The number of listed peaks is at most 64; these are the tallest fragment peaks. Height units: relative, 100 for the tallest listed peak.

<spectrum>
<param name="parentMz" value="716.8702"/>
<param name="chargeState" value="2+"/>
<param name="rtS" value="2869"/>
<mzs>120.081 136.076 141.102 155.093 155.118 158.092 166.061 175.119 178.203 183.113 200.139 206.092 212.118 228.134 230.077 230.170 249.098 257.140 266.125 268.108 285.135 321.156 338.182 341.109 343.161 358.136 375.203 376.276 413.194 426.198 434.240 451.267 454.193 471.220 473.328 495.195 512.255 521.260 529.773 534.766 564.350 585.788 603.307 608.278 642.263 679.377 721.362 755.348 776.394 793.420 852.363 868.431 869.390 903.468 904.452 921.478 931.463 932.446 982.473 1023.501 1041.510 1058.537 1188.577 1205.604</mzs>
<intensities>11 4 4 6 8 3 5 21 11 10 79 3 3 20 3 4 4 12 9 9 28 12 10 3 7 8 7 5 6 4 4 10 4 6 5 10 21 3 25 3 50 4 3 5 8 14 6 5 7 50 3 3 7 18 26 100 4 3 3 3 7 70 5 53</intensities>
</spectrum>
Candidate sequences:
* NIFHQNDIIYR - 0.99
Modified residues: none; Molecular formula: C65H97N19O18; Calculated mass: 1431.7259 Da; Precursor mass error: -0.0 ppm; Share of listed intensity explained: 82%; Neutral mass: 1431.726 Da
Marked peaks: 921.478: y7; 200.139: a2; 1058.537: y8; 1205.604: y9; 793.420: y6; 564.350: y4; 285.135: int. FH; 904.452: y7-NH3; 529.773: y8^2; 175.119: y1; 228.134: b2; 903.468: y7-H2O; 679.377: y5; 257.140: int. FH-CO; 321.156: y2-NH3; 120.081: Imm-F; 495.195: int. HQND; 338.182: y2; 451.267: y3; 266.125: int. HQ; 358.136: int. QND; 869.390: b7; 375.203: b3; 343.161: int. NDI; 776.394: y6-NH3; 1041.510: y8-NH3; 471.220: int. QNDI; 413.194: int. FHQ; 1188.577: y9-NH3; 434.240: y3-NH3; 136.076: Imm-Y; 603.307: y9^2; 158.092: y1-NH3; 852.363: b7-NH3; 521.260: y8-NH3^2; 982.473: b8; 230.077: int. ND

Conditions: Species: Mus musculus. Conditions of this sample: run type: fraction series; material: liver; genotype: Hlcs floxed; time: 24 h fasted; tmt mix: eGFP-injected control and iCre-injected Hlcs liver knockout; fraction: 23. Digest: trypsin. Spectra from Orbitrap Fusion Lumos, fragmentation method HCD.